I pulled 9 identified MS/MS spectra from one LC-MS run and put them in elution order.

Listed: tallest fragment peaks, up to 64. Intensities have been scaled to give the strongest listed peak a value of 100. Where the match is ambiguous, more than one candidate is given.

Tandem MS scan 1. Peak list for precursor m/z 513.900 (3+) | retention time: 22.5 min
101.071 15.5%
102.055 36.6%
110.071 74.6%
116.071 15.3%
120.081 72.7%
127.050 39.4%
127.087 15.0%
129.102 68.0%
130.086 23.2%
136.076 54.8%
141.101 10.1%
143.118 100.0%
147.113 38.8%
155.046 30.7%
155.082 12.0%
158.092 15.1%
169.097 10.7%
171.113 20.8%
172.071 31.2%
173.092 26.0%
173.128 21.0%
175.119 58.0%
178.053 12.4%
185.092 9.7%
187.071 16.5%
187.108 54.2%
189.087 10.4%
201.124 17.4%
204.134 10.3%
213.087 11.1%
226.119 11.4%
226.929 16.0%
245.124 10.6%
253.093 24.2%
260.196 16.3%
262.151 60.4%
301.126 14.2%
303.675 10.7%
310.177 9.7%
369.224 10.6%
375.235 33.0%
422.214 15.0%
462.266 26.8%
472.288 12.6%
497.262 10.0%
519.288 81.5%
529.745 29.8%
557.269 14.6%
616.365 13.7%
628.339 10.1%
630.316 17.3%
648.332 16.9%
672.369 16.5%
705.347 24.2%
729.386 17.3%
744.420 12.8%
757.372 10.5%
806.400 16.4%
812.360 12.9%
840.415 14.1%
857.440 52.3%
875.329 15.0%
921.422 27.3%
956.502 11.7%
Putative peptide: GNFYHDTGEGSISR (confidence 99%)
Modified residues: none
Calculated mass: 1538.6750 Da
Observed mass: 1538.678 Da
Peak annotations:
101.071 15.5% [none]
102.055 36.6% [immonium E]
110.071 74.6% [immonium H]
116.071 15.3% [none]
120.081 72.7% [immonium F]
127.050 39.4% [none]
127.087 15.0% [none]
129.102 68.0% [none]
130.086 23.2% [none]
136.076 54.8% [immonium Y]
141.101 10.1% [none]
143.118 100.0% [none]
147.113 38.8% [none]
155.046 30.7% [b2-NH3]
155.082 12.0% [none]
158.092 15.1% [y1-NH3]
169.097 10.7% [none]
171.113 20.8% [none]
172.071 31.2% [b2]
173.092 26.0% [none]
173.128 21.0% [internal-SI-CO]
175.119 58.0% [y1]
178.053 12.4% [none]
185.092 9.7% [none]
187.071 16.5% [internal-GE]
187.108 54.2% [none]
189.087 10.4% [none]
201.124 17.4% [internal-SI]
204.134 10.3% [none]
213.087 11.1% [none]
226.119 11.4% [none]
226.929 16.0% [none]
245.124 10.6% [y2-NH3]
253.093 24.2% [internal-HD]
260.196 16.3% [none]
262.151 60.4% [y2]
301.126 14.2% [b3-H2O]
303.675 10.7% [none]
310.177 9.7% [none]
369.224 10.6% [none]
375.235 33.0% [y3]
422.214 15.0% [none]
462.266 26.8% [y4]
472.288 12.6% [none]
497.262 10.0% [none]
519.288 81.5% [y5]
529.745 29.8% [y10++]
557.269 14.6% [none]
616.365 13.7% [none]
628.339 10.1% [none]
630.316 17.3% [y6-H2O]
648.332 16.9% [y6]
672.369 16.5% [none]
705.347 24.2% [y7]
729.386 17.3% [none]
744.420 12.8% [none]
757.372 10.5% [none]
806.400 16.4% [y8]
812.360 12.9% [none]
840.415 14.1% [none]
857.440 52.3% [none]
875.329 15.0% [b8-NH3]
921.422 27.3% [y9]
956.502 11.7% [none]

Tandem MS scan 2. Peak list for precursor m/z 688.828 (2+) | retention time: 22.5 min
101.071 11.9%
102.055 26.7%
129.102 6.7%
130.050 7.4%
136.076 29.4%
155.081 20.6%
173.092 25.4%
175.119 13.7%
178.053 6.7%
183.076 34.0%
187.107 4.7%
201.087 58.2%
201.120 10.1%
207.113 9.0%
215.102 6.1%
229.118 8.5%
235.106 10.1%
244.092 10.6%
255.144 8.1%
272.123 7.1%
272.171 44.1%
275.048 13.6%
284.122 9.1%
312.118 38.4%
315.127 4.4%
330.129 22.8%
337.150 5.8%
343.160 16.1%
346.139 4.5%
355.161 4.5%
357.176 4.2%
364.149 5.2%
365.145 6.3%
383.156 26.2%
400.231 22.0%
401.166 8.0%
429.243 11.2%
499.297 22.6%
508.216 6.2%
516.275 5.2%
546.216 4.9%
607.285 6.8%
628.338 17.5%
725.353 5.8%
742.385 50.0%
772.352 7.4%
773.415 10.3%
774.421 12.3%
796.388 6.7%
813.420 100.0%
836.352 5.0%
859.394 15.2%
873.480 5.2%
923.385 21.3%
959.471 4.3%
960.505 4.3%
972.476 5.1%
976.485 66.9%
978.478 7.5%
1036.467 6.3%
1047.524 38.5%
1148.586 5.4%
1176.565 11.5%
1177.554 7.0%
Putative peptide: EAEAYANEVQPR (confidence 99%)
Modified residues: none
Calculated mass: 1375.6368 Da
Observed mass: 1375.641 Da
Peak annotations:
101.071 11.9% [immonium Q]
102.055 26.7% [a1]
129.102 6.7% [none]
130.050 7.4% [none]
136.076 29.4% [immonium Y]
155.081 20.6% [none]
173.092 25.4% [a2]
175.119 13.7% [y1]
178.053 6.7% [none]
183.076 34.0% [b2-H2O]
187.107 4.7% [none]
201.087 58.2% [b2]
201.120 10.1% [none]
207.113 9.0% [internal-AY-CO]
215.102 6.1% [none]
229.118 8.5% [internal-EV]
235.106 10.1% [internal-AY]
244.092 10.6% [internal-NE]
255.144 8.1% [y2-NH3]
272.123 7.1% [internal-AEA]
272.171 44.1% [y2]
275.048 13.6% [none]
284.122 9.1% [none]
312.118 38.4% [b3-H2O]
315.127 4.4% [internal-ANE]
330.129 22.8% [b3]
337.150 5.8% [none]
343.160 16.1% [internal-NEV]
346.139 4.5% [internal-EAY-H2O]
355.161 4.5% [none]
357.176 4.2% [internal-EVQ]
364.149 5.2% [internal-EAY]
365.145 6.3% [none]
383.156 26.2% [b4-H2O]
400.231 22.0% [y3]
401.166 8.0% [b4]
429.243 11.2% [none]
499.297 22.6% [y4]
508.216 6.2% [none]
516.275 5.2% [none]
546.216 4.9% [b5-H2O]
607.285 6.8% [none]
628.338 17.5% [y5]
725.353 5.8% [y6-NH3]
742.385 50.0% [y6]
772.352 7.4% [none]
773.415 10.3% [none]
774.421 12.3% [none]
796.388 6.7% [y7-NH3]
813.420 100.0% [y7]
836.352 5.0% [none]
859.394 15.2% [none]
873.480 5.2% [none]
923.385 21.3% [none]
959.471 4.3% [none]
960.505 4.3% [none]
972.476 5.1% [none]
976.485 66.9% [y8]
978.478 7.5% [none]
1036.467 6.3% [none]
1047.524 38.5% [y9]
1148.586 5.4% [none]
1176.565 11.5% [y10]
1177.554 7.0% [none]

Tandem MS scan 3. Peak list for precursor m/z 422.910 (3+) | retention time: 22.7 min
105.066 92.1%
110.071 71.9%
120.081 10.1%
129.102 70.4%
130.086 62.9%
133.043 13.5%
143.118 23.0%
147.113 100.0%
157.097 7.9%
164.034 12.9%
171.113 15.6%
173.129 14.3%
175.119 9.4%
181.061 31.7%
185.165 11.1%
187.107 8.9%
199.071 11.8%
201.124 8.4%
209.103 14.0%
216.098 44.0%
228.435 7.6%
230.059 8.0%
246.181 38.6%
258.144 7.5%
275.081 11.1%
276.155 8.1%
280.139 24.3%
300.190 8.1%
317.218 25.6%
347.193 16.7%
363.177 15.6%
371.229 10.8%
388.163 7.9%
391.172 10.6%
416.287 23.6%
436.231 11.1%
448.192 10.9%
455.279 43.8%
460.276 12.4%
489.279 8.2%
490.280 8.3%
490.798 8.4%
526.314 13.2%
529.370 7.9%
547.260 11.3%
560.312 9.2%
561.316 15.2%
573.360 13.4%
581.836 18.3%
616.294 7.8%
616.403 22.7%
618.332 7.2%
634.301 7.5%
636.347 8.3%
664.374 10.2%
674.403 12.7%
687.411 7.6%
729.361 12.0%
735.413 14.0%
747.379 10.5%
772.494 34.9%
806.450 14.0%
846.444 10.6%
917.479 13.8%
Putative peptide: SQAAHGVSIVAVK (confidence 99%)
Modified residues: none
Calculated mass: 1265.7092 Da
Observed mass: 1265.708 Da
Peak annotations:
105.066 92.1% [none]
110.071 71.9% [immonium H]
120.081 10.1% [none]
129.102 70.4% [y1-H2O]
130.086 62.9% [y1-NH3]
133.043 13.5% [none]
143.118 23.0% [internal-VA-CO]
147.113 100.0% [y1]
157.097 7.9% [internal-GV]
164.034 12.9% [none]
171.113 15.6% [internal-VA]
173.129 14.3% [internal-SI-CO]
175.119 9.4% [none]
181.061 31.7% [none]
185.165 11.1% [none]
187.107 8.9% [internal-VS]
199.071 11.8% [b2-NH3]
201.124 8.4% [internal-SI]
209.103 14.0% [internal-AH]
216.098 44.0% [b2]
228.435 7.6% [none]
230.059 8.0% [none]
246.181 38.6% [y2]
258.144 7.5% [none]
275.081 11.1% [none]
276.155 8.1% [none]
280.139 24.3% [internal-AAH]
300.190 8.1% [y3-NH3]
317.218 25.6% [y3]
347.193 16.7% [none]
363.177 15.6% [none]
371.229 10.8% [internal-SIVA]
388.163 7.9% [none]
391.172 10.6% [none]
416.287 23.6% [y4]
436.231 11.1% [none]
448.192 10.9% [none]
455.279 43.8% [y9++]
460.276 12.4% [none]
489.279 8.2% [none]
490.280 8.3% [none]
490.798 8.4% [y10++]
526.314 13.2% [y11++]
529.370 7.9% [y5]
547.260 11.3% [none]
560.312 9.2% [none]
561.316 15.2% [none]
573.360 13.4% [none]
581.836 18.3% [y12-NH3++]
616.294 7.8% [none]
616.403 22.7% [y6]
618.332 7.2% [none]
634.301 7.5% [none]
636.347 8.3% [none]
664.374 10.2% [none]
674.403 12.7% [none]
687.411 7.6% [none]
729.361 12.0% [none]
735.413 14.0% [none]
747.379 10.5% [none]
772.494 34.9% [y8]
806.450 14.0% [none]
846.444 10.6% [none]
917.479 13.8% [none]

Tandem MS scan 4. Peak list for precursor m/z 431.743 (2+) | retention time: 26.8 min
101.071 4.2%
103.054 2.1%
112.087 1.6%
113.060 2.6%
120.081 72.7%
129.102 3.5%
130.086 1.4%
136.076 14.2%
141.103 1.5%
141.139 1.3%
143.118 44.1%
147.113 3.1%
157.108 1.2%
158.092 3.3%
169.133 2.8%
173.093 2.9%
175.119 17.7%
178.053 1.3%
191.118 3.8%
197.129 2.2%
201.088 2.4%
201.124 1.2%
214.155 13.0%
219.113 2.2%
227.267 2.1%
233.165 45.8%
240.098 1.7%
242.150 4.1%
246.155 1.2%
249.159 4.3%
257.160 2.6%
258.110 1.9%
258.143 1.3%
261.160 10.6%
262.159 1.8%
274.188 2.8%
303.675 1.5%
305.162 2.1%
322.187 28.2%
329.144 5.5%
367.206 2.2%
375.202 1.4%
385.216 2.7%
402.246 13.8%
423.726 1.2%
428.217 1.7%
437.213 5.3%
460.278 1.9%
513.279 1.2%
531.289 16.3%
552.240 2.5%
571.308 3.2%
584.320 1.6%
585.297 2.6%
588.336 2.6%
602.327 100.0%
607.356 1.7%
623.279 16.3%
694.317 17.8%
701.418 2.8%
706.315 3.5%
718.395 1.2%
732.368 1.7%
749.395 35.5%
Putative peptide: LFAEQVR (confidence 95%)
Modified residues: none
Calculated mass: 861.4709 Da
Observed mass: 861.471 Da
Peak annotations:
101.071 4.2% [immonium Q]
103.054 2.1% [none]
112.087 1.6% [immonium R-NH3]
113.060 2.6% [none]
120.081 72.7% [immonium F]
129.102 3.5% [none]
130.086 1.4% [none]
136.076 14.2% [none]
141.103 1.5% [none]
141.139 1.3% [none]
143.118 44.1% [none]
147.113 3.1% [none]
157.108 1.2% [y1-H2O]
158.092 3.3% [y1-NH3]
169.133 2.8% [none]
173.093 2.9% [internal-AE-CO]
175.119 17.7% [y1]
178.053 1.3% [none]
191.118 3.8% [internal-FA-CO]
197.129 2.2% [none]
201.088 2.4% [internal-AE]
201.124 1.2% [none]
214.155 13.0% [none]
219.113 2.2% [internal-FA]
227.267 2.1% [none]
233.165 45.8% [a2]
240.098 1.7% [internal-EQ-H2O]
242.150 4.1% [none]
246.155 1.2% [none]
249.159 4.3% [none]
257.160 2.6% [y2-NH3]
258.110 1.9% [internal-EQ]
258.143 1.3% [none]
261.160 10.6% [b2]
262.159 1.8% [none]
274.188 2.8% [y2]
303.675 1.5% [none]
305.162 2.1% [none]
322.187 28.2% [none]
329.144 5.5% [internal-AEQ]
367.206 2.2% [none]
375.202 1.4% [y6++]
385.216 2.7% [y3-NH3]
402.246 13.8% [y3]
423.726 1.2% [none]
428.217 1.7% [internal-AEQV]
437.213 5.3% [none]
460.278 1.9% [none]
513.279 1.2% [y4-H2O]
531.289 16.3% [y4]
552.240 2.5% [none]
571.308 3.2% [none]
584.320 1.6% [y5-H2O]
585.297 2.6% [y5-NH3]
588.336 2.6% [none]
602.327 100.0% [y5]
607.356 1.7% [none]
623.279 16.3% [none]
694.317 17.8% [none]
701.418 2.8% [none]
706.315 3.5% [none]
718.395 1.2% [none]
732.368 1.7% [y6-NH3]
749.395 35.5% [y6]

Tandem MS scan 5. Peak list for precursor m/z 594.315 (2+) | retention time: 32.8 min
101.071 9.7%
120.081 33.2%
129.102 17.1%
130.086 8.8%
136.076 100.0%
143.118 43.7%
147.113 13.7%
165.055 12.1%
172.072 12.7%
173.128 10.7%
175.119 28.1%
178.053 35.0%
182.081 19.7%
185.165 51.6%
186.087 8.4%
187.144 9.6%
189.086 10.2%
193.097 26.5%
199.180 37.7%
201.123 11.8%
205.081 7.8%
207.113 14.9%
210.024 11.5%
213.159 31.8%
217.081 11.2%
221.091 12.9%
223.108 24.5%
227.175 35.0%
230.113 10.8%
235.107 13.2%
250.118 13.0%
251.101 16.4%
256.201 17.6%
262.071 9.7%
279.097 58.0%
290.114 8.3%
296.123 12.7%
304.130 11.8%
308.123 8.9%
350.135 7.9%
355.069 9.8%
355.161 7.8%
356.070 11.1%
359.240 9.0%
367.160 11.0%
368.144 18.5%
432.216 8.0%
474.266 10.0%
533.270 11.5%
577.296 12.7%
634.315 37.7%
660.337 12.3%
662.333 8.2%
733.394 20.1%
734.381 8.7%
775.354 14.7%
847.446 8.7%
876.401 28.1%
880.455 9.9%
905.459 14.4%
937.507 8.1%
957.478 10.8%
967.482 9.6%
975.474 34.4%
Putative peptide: VIVTDADDALR (confidence 99%)
Modified residues: none
Calculated mass: 1186.6194 Da
Observed mass: 1186.615 Da
Peak annotations:
101.071 9.7% [none]
120.081 33.2% [none]
129.102 17.1% [none]
130.086 8.8% [none]
136.076 100.0% [none]
143.118 43.7% [none]
147.113 13.7% [none]
165.055 12.1% [none]
172.072 12.7% [none]
173.128 10.7% [none]
175.119 28.1% [y1]
178.053 35.0% [none]
182.081 19.7% [none]
185.165 51.6% [a2]
186.087 8.4% [none]
187.144 9.6% [none]
189.086 10.2% [none]
193.097 26.5% [none]
199.180 37.7% [none]
201.123 11.8% [none]
205.081 7.8% [none]
207.113 14.9% [none]
210.024 11.5% [none]
213.159 31.8% [b2]
217.081 11.2% [none]
221.091 12.9% [none]
223.108 24.5% [none]
227.175 35.0% [none]
230.113 10.8% [none]
235.107 13.2% [none]
250.118 13.0% [none]
251.101 16.4% [none]
256.201 17.6% [none]
262.071 9.7% [none]
279.097 58.0% [none]
290.114 8.3% [none]
296.123 12.7% [none]
304.130 11.8% [none]
308.123 8.9% [none]
350.135 7.9% [none]
355.069 9.8% [none]
355.161 7.8% [none]
356.070 11.1% [none]
359.240 9.0% [y3]
367.160 11.0% [none]
368.144 18.5% [none]
432.216 8.0% [none]
474.266 10.0% [y4]
533.270 11.5% [none]
577.296 12.7% [none]
634.315 37.7% [none]
660.337 12.3% [none]
662.333 8.2% [none]
733.394 20.1% [none]
734.381 8.7% [none]
775.354 14.7% [y7]
847.446 8.7% [none]
876.401 28.1% [y8]
880.455 9.9% [none]
905.459 14.4% [none]
937.507 8.1% [none]
957.478 10.8% [none]
967.482 9.6% [none]
975.474 34.4% [y9]

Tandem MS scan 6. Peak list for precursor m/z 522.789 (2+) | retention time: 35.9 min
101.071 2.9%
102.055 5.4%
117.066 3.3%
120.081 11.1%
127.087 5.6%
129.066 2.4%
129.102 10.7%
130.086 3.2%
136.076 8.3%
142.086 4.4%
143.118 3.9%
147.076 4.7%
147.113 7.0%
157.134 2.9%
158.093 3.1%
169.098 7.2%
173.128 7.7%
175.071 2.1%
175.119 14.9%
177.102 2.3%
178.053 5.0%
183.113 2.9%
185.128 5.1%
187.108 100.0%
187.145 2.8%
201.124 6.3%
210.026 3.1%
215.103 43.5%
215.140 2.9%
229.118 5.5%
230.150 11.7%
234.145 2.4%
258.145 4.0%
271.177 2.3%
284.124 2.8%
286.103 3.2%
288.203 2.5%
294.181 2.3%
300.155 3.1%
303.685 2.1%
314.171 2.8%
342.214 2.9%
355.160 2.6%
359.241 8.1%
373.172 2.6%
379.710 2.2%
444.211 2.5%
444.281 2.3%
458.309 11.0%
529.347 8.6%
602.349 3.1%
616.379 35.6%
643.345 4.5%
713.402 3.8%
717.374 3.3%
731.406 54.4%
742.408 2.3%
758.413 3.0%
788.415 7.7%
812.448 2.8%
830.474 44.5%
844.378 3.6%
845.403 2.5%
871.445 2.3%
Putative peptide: DVVDSAVALR (confidence 99%)
Modified residues: none
Calculated mass: 1043.5611 Da
Observed mass: 1043.563 Da
Peak annotations:
101.071 2.9% [none]
102.055 5.4% [none]
117.066 3.3% [none]
120.081 11.1% [none]
127.087 5.6% [none]
129.066 2.4% [none]
129.102 10.7% [none]
130.086 3.2% [none]
136.076 8.3% [none]
142.086 4.4% [none]
143.118 3.9% [none]
147.076 4.7% [none]
147.113 7.0% [none]
157.134 2.9% [internal-AL-CO]
158.093 3.1% [y1-NH3]
169.098 7.2% [none]
173.128 7.7% [none]
175.071 2.1% [none]
175.119 14.9% [y1]
177.102 2.3% [none]
178.053 5.0% [none]
183.113 2.9% [none]
185.128 5.1% [internal-AL]
187.108 100.0% [a2]
187.145 2.8% [none]
201.124 6.3% [none]
210.026 3.1% [none]
215.103 43.5% [b2]
215.140 2.9% [none]
229.118 5.5% [none]
230.150 11.7% [none]
234.145 2.4% [none]
258.145 4.0% [internal-SAV]
271.177 2.3% [y2-NH3]
284.124 2.8% [none]
286.103 3.2% [none]
288.203 2.5% [y2]
294.181 2.3% [none]
300.155 3.1% [none]
303.685 2.1% [none]
314.171 2.8% [b3]
342.214 2.9% [y3-NH3]
355.160 2.6% [none]
359.241 8.1% [y3]
373.172 2.6% [internal-VDSA]
379.710 2.2% [none]
444.211 2.5% [none]
444.281 2.3% [none]
458.309 11.0% [y4]
529.347 8.6% [y5]
602.349 3.1% [none]
616.379 35.6% [y6]
643.345 4.5% [none]
713.402 3.8% [y7-H2O]
717.374 3.3% [none]
731.406 54.4% [y7]
742.408 2.3% [none]
758.413 3.0% [none]
788.415 7.7% [none]
812.448 2.8% [none]
830.474 44.5% [y8]
844.378 3.6% [none]
845.403 2.5% [none]
871.445 2.3% [none]

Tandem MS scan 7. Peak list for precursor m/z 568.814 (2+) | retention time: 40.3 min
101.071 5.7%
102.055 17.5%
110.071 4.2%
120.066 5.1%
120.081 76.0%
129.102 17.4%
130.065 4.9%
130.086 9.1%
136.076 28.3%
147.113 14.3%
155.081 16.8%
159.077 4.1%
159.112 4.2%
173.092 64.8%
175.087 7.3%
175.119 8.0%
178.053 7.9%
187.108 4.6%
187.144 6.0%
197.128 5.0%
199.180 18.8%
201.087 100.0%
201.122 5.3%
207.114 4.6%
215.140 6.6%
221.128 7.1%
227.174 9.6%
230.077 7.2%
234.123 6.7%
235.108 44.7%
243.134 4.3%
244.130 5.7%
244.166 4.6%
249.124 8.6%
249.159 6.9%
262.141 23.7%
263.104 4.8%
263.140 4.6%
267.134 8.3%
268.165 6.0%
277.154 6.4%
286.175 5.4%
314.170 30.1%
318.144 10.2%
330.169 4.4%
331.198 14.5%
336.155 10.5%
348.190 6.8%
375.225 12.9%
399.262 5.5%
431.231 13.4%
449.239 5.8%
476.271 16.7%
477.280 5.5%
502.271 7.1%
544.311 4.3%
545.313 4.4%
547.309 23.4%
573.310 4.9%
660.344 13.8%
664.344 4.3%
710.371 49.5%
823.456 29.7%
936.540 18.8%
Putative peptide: AELLYATIDK (confidence 99%)
Modified residues: none
Calculated mass: 1135.6125 Da
Observed mass: 1135.613 Da
Peak annotations:
101.071 5.7% [none]
102.055 17.5% [immonium E]
110.071 4.2% [none]
120.066 5.1% [none]
120.081 76.0% [none]
129.102 17.4% [y1-H2O]
130.065 4.9% [none]
130.086 9.1% [y1-NH3]
136.076 28.3% [immonium Y]
147.113 14.3% [y1]
155.081 16.8% [none]
159.077 4.1% [none]
159.112 4.2% [none]
173.092 64.8% [a2]
175.087 7.3% [none]
175.119 8.0% [none]
178.053 7.9% [none]
187.108 4.6% [none]
187.144 6.0% [internal-TI-CO]
197.128 5.0% [internal-TI-H2O]
199.180 18.8% [internal-LL-CO]
201.087 100.0% [b2]
201.122 5.3% [none]
207.114 4.6% [internal-YA-CO]
215.140 6.6% [internal-TI]
221.128 7.1% [none]
227.174 9.6% [internal-LL]
230.077 7.2% [none]
234.123 6.7% [none]
235.108 44.7% [internal-YA]
243.134 4.3% [internal-EL]
244.130 5.7% [y2-H2O]
244.166 4.6% [none]
249.124 8.6% [none]
249.159 6.9% [internal-LY-CO]
262.141 23.7% [y2]
263.104 4.8% [none]
263.140 4.6% [none]
267.134 8.3% [none]
268.165 6.0% [none]
277.154 6.4% [internal-LY]
286.175 5.4% [a3]
314.170 30.1% [b3]
318.144 10.2% [internal-YAT-H2O]
330.169 4.4% [none]
331.198 14.5% [none]
336.155 10.5% [internal-YAT]
348.190 6.8% [internal-LYA]
375.225 12.9% [y3]
399.262 5.5% [none]
431.231 13.4% [none]
449.239 5.8% [internal-LYAT]
476.271 16.7% [y4]
477.280 5.5% [none]
502.271 7.1% [none]
544.311 4.3% [none]
545.313 4.4% [none]
547.309 23.4% [y5]
573.310 4.9% [none]
660.344 13.8% [none]
664.344 4.3% [none]
710.371 49.5% [y6]
823.456 29.7% [y7]
936.540 18.8% [y8]

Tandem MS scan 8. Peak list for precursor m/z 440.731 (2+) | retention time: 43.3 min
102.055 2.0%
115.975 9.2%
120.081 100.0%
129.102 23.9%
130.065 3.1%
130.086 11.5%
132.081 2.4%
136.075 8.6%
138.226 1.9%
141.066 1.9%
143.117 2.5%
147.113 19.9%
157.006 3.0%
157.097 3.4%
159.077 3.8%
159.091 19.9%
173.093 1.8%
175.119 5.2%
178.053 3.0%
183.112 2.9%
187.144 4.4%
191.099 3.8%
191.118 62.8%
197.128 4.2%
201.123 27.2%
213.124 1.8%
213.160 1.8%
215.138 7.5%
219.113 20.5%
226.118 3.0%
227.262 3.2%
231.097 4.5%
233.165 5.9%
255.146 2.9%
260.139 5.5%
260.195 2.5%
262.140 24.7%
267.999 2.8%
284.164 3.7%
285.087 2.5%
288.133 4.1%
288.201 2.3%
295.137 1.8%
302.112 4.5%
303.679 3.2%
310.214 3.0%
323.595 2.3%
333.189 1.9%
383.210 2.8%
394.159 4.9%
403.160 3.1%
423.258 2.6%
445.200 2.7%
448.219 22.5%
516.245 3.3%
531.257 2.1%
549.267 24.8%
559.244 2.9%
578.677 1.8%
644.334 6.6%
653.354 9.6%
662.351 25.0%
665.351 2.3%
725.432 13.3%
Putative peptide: AFLTWDK (confidence 95%)
Modified residues: none
Calculated mass: 879.4491 Da
Observed mass: 879.447 Da
Peak annotations:
102.055 2.0% [none]
115.975 9.2% [none]
120.081 100.0% [immonium F]
129.102 23.9% [y1-H2O]
130.065 3.1% [none]
130.086 11.5% [y1-NH3]
132.081 2.4% [none]
136.075 8.6% [none]
138.226 1.9% [none]
141.066 1.9% [none]
143.117 2.5% [none]
147.113 19.9% [y1]
157.006 3.0% [none]
157.097 3.4% [none]
159.077 3.8% [none]
159.091 19.9% [immonium W]
173.093 1.8% [none]
175.119 5.2% [none]
178.053 3.0% [none]
183.112 2.9% [none]
187.144 4.4% [internal-LT-CO]
191.099 3.8% [none]
191.118 62.8% [a2]
197.128 4.2% [internal-LT-H2O]
201.123 27.2% [none]
213.124 1.8% [none]
213.160 1.8% [none]
215.138 7.5% [internal-LT]
219.113 20.5% [b2]
226.118 3.0% [none]
227.262 3.2% [none]
231.097 4.5% [none]
233.165 5.9% [none]
255.146 2.9% [none]
260.139 5.5% [internal-TW-CO]
260.195 2.5% [none]
262.140 24.7% [y2]
267.999 2.8% [none]
284.164 3.7% [none]
285.087 2.5% [none]
288.133 4.1% [internal-TW]
288.201 2.3% [none]
295.137 1.8% [none]
302.112 4.5% [internal-WD]
303.679 3.2% [none]
310.214 3.0% [none]
323.595 2.3% [none]
333.189 1.9% [none]
383.210 2.8% [none]
394.159 4.9% [none]
403.160 3.1% [internal-TWD]
423.258 2.6% [none]
445.200 2.7% [none]
448.219 22.5% [y3]
516.245 3.3% [internal-LTWD]
531.257 2.1% [y4-H2O]
549.267 24.8% [y4]
559.244 2.9% [none]
578.677 1.8% [none]
644.334 6.6% [y5-H2O]
653.354 9.6% [none]
662.351 25.0% [y5]
665.351 2.3% [none]
725.432 13.3% [none]

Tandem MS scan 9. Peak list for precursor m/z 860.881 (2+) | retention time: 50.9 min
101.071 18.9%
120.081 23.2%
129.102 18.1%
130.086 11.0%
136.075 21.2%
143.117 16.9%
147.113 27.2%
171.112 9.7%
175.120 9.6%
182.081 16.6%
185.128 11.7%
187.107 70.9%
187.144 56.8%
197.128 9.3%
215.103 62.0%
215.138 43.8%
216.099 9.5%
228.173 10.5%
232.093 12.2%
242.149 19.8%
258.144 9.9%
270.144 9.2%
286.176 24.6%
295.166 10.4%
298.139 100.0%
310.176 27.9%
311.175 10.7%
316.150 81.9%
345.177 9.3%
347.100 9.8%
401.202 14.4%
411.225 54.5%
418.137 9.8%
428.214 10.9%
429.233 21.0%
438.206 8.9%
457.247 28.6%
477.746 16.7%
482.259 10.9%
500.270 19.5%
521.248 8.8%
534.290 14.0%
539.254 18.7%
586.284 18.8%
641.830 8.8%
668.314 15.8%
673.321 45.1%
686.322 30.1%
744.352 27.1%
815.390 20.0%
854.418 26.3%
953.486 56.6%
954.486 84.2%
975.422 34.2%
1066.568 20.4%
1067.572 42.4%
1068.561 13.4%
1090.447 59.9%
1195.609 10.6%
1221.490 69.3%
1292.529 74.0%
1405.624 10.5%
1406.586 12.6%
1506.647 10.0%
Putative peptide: DVTLAMDC[+57.0215]AASEFYK (confidence 99%)
Modified residues: carbamidomethylation on C8
Calculated mass: 1719.7484 Da
Observed mass: 1719.747 Da
Peak annotations:
101.071 18.9% [none]
120.081 23.2% [immonium F]
129.102 18.1% [y1-H2O]
130.086 11.0% [y1-NH3]
136.075 21.2% [immonium Y]
143.117 16.9% [none]
147.113 27.2% [y1]
171.112 9.7% [none]
175.120 9.6% [none]
182.081 16.6% [none]
185.128 11.7% [internal-LA]
187.107 70.9% [a2]
187.144 56.8% [internal-TL-CO]
197.128 9.3% [internal-TL-H2O]
215.103 62.0% [b2]
215.138 43.8% [internal-TL]
216.099 9.5% [none]
228.173 10.5% [none]
232.093 12.2% [none]
242.149 19.8% [none]
258.144 9.9% [none]
270.144 9.2% [none]
286.176 24.6% [internal-TLA]
295.166 10.4% [none]
298.139 100.0% [b3-H2O]
310.176 27.9% [y2]
311.175 10.7% [none]
316.150 81.9% [b3]
345.177 9.3% [none]
347.100 9.8% [internal-DC[+57.0215]A]
401.202 14.4% [none]
411.225 54.5% [b4-H2O]
418.137 9.8% [internal-DC[+57.0215]AA]
428.214 10.9% [none]
429.233 21.0% [b4]
438.206 8.9% [none]
457.247 28.6% [y3]
477.746 16.7% [none]
482.259 10.9% [b5-H2O]
500.270 19.5% [b5]
521.248 8.8% [none]
534.290 14.0% [none]
539.254 18.7% [none]
586.284 18.8% [y4]
641.830 8.8% [none]
668.314 15.8% [none]
673.321 45.1% [y5]
686.322 30.1% [none]
744.352 27.1% [y6]
815.390 20.0% [y7]
854.418 26.3% [none]
953.486 56.6% [none]
954.486 84.2% [none]
975.422 34.2% [y8]
1066.568 20.4% [none]
1067.572 42.4% [none]
1068.561 13.4% [none]
1090.447 59.9% [y9]
1195.609 10.6% [none]
1221.490 69.3% [y10]
1292.529 74.0% [y11]
1405.624 10.5% [y12]
1406.586 12.6% [none]
1506.647 10.0% [y13]

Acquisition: Protease for the digest: trypsin. Instrument: Q Exactive.